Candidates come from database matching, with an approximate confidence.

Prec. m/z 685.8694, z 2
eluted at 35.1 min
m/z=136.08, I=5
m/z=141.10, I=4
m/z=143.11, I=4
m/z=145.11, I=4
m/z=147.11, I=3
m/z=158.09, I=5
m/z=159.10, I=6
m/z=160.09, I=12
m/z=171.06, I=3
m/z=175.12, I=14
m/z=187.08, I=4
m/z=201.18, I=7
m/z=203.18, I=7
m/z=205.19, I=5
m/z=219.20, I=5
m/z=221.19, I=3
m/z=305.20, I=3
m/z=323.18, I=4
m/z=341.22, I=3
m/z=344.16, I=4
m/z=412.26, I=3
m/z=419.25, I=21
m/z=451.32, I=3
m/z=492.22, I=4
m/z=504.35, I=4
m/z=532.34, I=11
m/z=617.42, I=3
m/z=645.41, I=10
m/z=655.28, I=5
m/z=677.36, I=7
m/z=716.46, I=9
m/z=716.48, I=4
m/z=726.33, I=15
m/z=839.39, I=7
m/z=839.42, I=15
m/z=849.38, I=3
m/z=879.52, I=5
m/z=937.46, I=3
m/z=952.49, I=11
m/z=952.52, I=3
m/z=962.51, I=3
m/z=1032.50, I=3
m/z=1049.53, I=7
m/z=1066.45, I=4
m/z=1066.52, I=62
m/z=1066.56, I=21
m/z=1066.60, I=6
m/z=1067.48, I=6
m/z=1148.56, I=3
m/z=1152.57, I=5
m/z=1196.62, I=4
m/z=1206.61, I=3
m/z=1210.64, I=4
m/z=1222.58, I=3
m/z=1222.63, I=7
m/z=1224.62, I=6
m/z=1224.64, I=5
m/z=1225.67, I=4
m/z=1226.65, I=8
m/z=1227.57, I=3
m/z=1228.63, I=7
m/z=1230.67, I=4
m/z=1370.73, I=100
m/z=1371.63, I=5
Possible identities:
1. [iTRAQ8plex]-NLLAYMGER - very strong, 99%
Modified residues: an iTRAQ 8-plex tag on the N-terminus
Formula: C53[13C]7H99N16[15N]O17S
Intensity explained: 44%
Cleavages seen: 6 of 8
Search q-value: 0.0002
Taxon: Mus musculus
Observed mass: 1369.724 Da
Residues whose order the peaks leave open: M6-E8
Annotated peaks:
m/z=136.08, I=5 (Y immonium)
m/z=141.10, I=4 (unassigned)
m/z=143.11, I=4 (unassigned)
m/z=145.11, I=4 (unassigned)
m/z=147.11, I=3 (unassigned)
m/z=158.09, I=5 (y1-NH3)
m/z=159.10, I=6 (unassigned)
m/z=160.09, I=12 (unassigned)
m/z=171.06, I=3 (unassigned)
m/z=175.12, I=14 (y1)
m/z=187.08, I=4 (unassigned)
m/z=201.18, I=7 (unassigned)
m/z=203.18, I=7 (unassigned)
m/z=205.19, I=5 (unassigned)
m/z=219.20, I=5 (unassigned)
m/z=221.19, I=3 (unassigned)
m/z=305.20, I=3 (unassigned)
m/z=323.18, I=4 (unassigned)
m/z=341.22, I=3 (unassigned)
m/z=344.16, I=4 (y3-NH3)
m/z=412.26, I=3 (unassigned)
m/z=419.25, I=21 (b1)
m/z=451.32, I=3 (unassigned)
m/z=492.22, I=4 (y4)
m/z=504.35, I=4 (a2)
m/z=532.34, I=11 (b2)
m/z=617.42, I=3 (a3)
m/z=645.41, I=10 (b3)
m/z=655.28, I=5 (y5)
m/z=677.36, I=7 (parent-NH3 2+)
m/z=716.46, I=9 (b4)
m/z=716.48, I=4 (unassigned)
m/z=726.33, I=15 (y6)
m/z=839.39, I=7 (unassigned)
m/z=839.42, I=15 (unassigned)
m/z=849.38, I=3 (unassigned)
m/z=879.52, I=5 (b5)
m/z=937.46, I=3 (unassigned)
m/z=952.49, I=11 (y8)
m/z=952.52, I=3 (unassigned)
m/z=962.51, I=3 (unassigned)
m/z=1032.50, I=3 (unassigned)
m/z=1049.53, I=7 (unassigned)
m/z=1066.45, I=4 (unassigned)
m/z=1066.52, I=62 (unassigned)
m/z=1066.56, I=21 (unassigned)
m/z=1066.60, I=6 (unassigned)
m/z=1067.48, I=6 (unassigned)
m/z=1148.56, I=3 (unassigned)
m/z=1152.57, I=5 (unassigned)
m/z=1196.62, I=4 (b8)
m/z=1206.61, I=3 (unassigned)
m/z=1210.64, I=4 (unassigned)
m/z=1222.58, I=3 (unassigned)
m/z=1222.63, I=7 (unassigned)
m/z=1224.62, I=6 (unassigned)
m/z=1224.64, I=5 (unassigned)
m/z=1225.67, I=4 (unassigned)
m/z=1226.65, I=8 (unassigned)
m/z=1227.57, I=3 (unassigned)
m/z=1228.63, I=7 (unassigned)
m/z=1230.67, I=4 (unassigned)
m/z=1370.73, I=100 (parent)
m/z=1371.63, I=5 (unassigned)

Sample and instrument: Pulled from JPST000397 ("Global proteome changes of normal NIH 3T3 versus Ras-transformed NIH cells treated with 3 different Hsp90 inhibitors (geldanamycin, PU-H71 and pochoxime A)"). The analysed material came from Mus musculus. The sample: material: cultured fibroblast cells; time: 24 h treatment; medium: DMEM with 10% fetal bovine serum; mixed in run: normal NIH-3T3 and Ras-transformed NIH-3T3 cells treated with vehicle (DMSO), geldanamycin, PU-H71 or pochoxime A. The proteins underwent trypsin digestion. The measurements were made on TripleTOF 5600.